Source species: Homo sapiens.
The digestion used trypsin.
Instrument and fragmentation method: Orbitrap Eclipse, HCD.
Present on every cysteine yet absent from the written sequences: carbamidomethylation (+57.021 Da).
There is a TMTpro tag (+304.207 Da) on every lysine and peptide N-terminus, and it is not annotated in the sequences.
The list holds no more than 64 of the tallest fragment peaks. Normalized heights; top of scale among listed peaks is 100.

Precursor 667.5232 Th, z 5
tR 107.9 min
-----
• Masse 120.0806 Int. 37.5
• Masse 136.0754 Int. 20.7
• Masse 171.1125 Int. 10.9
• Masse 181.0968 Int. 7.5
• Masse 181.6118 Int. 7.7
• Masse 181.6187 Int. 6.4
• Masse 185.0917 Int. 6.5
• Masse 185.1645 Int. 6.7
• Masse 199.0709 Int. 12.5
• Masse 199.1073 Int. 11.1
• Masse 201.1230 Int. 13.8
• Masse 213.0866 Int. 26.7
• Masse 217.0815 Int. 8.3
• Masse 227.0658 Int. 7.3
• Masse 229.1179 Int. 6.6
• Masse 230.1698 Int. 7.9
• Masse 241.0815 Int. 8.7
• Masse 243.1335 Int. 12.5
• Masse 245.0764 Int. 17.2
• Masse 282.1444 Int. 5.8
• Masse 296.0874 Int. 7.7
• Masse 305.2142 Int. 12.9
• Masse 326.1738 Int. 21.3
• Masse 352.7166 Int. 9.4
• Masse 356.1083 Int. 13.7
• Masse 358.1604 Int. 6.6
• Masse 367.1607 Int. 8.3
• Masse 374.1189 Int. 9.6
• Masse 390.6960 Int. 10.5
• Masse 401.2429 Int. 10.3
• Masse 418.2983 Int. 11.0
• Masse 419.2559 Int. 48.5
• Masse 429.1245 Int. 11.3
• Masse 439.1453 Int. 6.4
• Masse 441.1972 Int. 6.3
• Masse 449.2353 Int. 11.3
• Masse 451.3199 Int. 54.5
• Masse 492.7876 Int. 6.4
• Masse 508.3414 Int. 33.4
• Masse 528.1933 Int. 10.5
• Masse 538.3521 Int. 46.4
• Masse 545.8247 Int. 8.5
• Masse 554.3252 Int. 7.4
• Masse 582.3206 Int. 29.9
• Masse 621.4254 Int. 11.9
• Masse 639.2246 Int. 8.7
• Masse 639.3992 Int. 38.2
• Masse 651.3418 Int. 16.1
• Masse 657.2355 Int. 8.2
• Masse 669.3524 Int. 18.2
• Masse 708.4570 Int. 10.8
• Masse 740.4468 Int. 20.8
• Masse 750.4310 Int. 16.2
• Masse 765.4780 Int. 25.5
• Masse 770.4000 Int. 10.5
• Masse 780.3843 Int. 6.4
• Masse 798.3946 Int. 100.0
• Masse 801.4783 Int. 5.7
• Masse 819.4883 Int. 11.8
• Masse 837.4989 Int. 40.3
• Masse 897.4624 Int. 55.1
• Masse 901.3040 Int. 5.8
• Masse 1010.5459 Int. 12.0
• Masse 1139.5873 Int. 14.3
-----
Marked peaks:
mz,ion
120.0806,imm F
136.0754,imm Y
171.1125,internal PT-CO
181.0968,internal PT-H2O
199.0709,internal SE-H2O
199.1073,internal PT
201.1230,internal EV-CO
217.0815,internal SE
227.0658,internal DE-H2O
229.1179,internal EV
243.1335,internal IE
245.0764,internal DE
305.2142,cleaved tag
356.1083,internal EED-H2O
358.1604,internal VEE
374.1189,internal EED
419.2559,b1
451.3199,y1
492.7876,y6++
538.3521,y2
554.3252,a2
582.3206,b2
639.3992,y3
651.3418,b3-H2O
669.3524,b3
740.4468,y4
770.4000,a4
780.3843,b4-H2O
798.3946,b4
819.4883,y5-H2O
837.4989,y5
897.4624,b5
1010.5459,b6
1139.5873,b7
Peptide: NYSEVIEVDES(+79.97)DVEEDIFPTTSK
Match confidence: 99%
PTMs: phosphorylation on S11 | Elemental formula: C130[13C]14H224N27[15N]4O56P | Monoisotopic mass: 3332.5722 Da | Mass error: +2.2 ppm | Intensity explained: 69% | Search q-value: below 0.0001 | Precursor neutral mass: 3332.580 Da